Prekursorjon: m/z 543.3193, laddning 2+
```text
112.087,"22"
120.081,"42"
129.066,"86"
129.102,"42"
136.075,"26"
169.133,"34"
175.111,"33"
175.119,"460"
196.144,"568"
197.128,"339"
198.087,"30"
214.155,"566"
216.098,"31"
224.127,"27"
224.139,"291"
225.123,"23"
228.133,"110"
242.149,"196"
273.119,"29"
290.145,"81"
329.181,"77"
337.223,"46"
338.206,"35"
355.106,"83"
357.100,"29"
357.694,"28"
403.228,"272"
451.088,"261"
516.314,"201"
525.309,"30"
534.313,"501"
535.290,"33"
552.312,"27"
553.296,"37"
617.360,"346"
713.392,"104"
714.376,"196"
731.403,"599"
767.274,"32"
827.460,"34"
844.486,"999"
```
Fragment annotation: 112.087 = imm. R-NH3 | 175.119 = y1 | 198.087 = internal NT-H2O | 214.155 = a2 | 216.098 = internal NT | 224.139 = b2-H2O | 225.123 = b2-NH3 | 228.133 = internal IN | 242.149 = b2 | 273.119 = y2-NH3 | 290.145 = y2 | 329.181 = internal INT | 337.223 = b3-H2O | 338.206 = b3-NH3 | 357.694 = y6-NH3²⁺ | 403.228 = y3 | 516.314 = y4 | 534.313 = precursor-H2O²⁺ | 552.312 = b5-H2O | 553.296 = b5-NH3 | 617.360 = y5 | 713.392 = y6-H2O | 714.376 = y6-NH3 | 731.403 = y6 | 827.460 = y7-NH3 | 844.486 = y7
Suggested sequence: QIINTIIDR (prob. 99%)
Formula: C47H84N14O15; Calculated monoisotopic mass: 1084.6241 Da; Matched intensity: 76%; Bond coverage: 7 of 8; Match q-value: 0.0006; Source protein: Alpha collagen-like protein (M1RYL0); Measured neutral mass: 1084.624 Da

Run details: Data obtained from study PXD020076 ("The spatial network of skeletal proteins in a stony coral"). The sample comes from Stylophora pistillata. Recorded for this sample: material: skeleton (cleaned skeletal powder); treatment: BS3 cross-linking; extract: EDTA-soluble skeletal organic matrix. The enzyme used for digestion was trypsin. Instrument = Q Exactive HF.